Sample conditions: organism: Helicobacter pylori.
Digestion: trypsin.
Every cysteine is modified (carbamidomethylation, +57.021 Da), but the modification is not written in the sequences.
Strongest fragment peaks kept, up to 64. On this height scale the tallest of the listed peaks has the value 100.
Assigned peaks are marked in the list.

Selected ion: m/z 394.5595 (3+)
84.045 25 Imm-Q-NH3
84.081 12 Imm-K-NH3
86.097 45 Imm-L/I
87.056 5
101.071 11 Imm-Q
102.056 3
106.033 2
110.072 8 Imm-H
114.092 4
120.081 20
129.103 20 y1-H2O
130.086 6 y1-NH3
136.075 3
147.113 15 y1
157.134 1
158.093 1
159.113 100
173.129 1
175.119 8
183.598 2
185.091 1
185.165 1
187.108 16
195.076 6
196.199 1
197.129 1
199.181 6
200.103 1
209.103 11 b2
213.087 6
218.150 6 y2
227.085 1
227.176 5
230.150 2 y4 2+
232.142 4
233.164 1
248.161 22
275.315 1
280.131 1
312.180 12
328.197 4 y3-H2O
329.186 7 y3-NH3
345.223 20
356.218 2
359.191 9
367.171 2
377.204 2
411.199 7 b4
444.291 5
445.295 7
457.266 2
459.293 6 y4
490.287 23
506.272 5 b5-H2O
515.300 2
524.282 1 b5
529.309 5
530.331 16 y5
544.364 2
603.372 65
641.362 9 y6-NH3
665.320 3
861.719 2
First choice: AHTTIQALQAK
ID confidence: almost certain
PTMs: none
Calculated monoisotopic mass: 1180.6564 Da
Bonds covered: 7 of 10
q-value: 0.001
Observed mass: 1180.657 Da